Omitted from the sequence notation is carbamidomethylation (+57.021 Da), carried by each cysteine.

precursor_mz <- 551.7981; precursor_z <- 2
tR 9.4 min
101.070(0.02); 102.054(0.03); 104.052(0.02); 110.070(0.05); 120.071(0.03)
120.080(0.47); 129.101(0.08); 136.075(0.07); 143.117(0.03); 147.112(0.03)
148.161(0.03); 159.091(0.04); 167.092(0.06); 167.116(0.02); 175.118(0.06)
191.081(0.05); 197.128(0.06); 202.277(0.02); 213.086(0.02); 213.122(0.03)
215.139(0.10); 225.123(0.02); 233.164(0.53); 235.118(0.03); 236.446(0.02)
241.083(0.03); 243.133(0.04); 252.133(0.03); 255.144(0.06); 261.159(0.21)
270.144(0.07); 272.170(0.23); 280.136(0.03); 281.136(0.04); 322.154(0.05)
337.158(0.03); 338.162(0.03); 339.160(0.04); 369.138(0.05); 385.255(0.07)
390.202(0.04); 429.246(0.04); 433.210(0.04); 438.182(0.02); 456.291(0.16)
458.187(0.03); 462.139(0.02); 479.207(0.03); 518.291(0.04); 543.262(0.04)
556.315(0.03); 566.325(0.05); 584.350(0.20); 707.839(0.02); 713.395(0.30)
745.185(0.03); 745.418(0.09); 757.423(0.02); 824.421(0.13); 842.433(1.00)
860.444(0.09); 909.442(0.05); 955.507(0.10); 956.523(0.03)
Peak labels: [(101.070, "imm. Q"), (102.054, "imm. E"), (120.080, "imm. F"), (175.118, "y1"), (215.139, "internal LE-CO"), (225.123, "internal LE-H2O"), (233.164, "a2"), (243.133, "internal LE"), (255.144, "y2-NH3"), (261.159, "b2"), (272.170, "y2"), (385.255, "y3"), (390.202, "b3"), (456.291, "y4"), (458.187, "internal EEQA"), (584.350, "y5"), (713.395, "y6"), (824.421, "y7-H2O"), (842.433, "y7"), (955.507, "y8")]
Proposed peptide: FLEEQALPR, very high
Molecular formula: C50H79N13O15
Theoretical neutral mass: 1101.5819 Da
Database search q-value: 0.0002
Neutral mass: 1101.582 Da
Residues the ladder does not order: none

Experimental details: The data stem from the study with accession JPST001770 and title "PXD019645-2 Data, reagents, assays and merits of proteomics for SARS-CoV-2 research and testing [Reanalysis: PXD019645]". Protein cleavage by trypsin. Run on Orbitrap Fusion Lumos.